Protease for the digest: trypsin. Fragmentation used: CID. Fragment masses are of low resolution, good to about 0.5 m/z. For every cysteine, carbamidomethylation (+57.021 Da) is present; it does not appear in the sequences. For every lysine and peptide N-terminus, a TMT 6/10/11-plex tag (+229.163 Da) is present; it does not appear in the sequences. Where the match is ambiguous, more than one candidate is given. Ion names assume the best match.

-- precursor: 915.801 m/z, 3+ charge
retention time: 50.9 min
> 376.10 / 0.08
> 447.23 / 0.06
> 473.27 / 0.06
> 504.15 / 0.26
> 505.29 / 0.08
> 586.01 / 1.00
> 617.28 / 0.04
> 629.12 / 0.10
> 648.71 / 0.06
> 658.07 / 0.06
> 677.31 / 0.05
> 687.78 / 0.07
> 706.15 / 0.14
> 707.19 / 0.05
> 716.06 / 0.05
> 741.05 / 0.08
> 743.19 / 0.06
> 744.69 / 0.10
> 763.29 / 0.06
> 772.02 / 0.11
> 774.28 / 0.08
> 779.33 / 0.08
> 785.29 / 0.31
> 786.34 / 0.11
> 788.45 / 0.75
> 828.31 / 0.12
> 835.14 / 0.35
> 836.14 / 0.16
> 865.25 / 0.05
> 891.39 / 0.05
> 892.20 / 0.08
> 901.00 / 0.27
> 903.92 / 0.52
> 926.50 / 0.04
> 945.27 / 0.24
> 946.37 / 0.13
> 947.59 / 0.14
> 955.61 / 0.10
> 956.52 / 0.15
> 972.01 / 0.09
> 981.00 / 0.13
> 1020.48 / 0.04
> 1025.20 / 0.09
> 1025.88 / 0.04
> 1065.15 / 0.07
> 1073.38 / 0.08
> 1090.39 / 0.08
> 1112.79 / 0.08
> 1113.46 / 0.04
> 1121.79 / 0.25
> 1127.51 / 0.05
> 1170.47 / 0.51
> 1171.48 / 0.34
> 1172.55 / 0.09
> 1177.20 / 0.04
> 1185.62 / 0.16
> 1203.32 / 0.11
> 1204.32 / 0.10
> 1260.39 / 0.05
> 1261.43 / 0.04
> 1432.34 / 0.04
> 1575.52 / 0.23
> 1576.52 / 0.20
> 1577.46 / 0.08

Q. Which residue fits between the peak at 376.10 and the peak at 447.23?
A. Between the peaks lies a gap of 71.13, matching alanine (A), for which the residue mass is 71.04.

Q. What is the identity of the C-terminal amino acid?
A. It is lysine (K).

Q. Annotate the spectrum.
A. 376.10 y1, 447.23 y2, 504.15 y3, 617.28 y4, 785.29 y6, 945.27 y7, 473.27 y7++, 1073.38 y9, 1170.47 y10, 586.01 y10++, 629.12 y11++, 743.19 y15++, 772.02 y16++, 828.31 y17++, 955.61 y20++, 706.15 b6, 835.14 b7, 1090.39 b10, 1203.32 b11, 1260.39 b12, 687.78 b14++, 716.06 b15++, 744.69 b16++, 1575.52 b17, 788.45 b17++, 865.25 b19++, 901.00 b20++, 981.00 b21++, 1121.79 b24++, 1185.62 b26++, 677.31 y13-H2O++, 779.33 b17-H2O++, 972.01 b21-H2O++, 892.20 b20-H2O++ or b20-NH3++, 505.29 y3 isotope, 786.34 y6 isotope, 836.14 b7 isotope, 946.37 y7 isotope, 1204.32 b11 isotope, 1261.43 b12 isotope, 1576.52 b17 isotope

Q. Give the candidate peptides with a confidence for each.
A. SSSSGAEPSALGGGGGSPGACPALGAK
Reliability: confident, 99%

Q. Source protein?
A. Reticulon-3 (Rtn3, Q9ES97), residues 15 to 41.

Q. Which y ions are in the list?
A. y1, y2, y3, y4, y6, y7, y9, y10, y11, y15, y16, y17 and y20.

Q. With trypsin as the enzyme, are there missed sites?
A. No site was missed.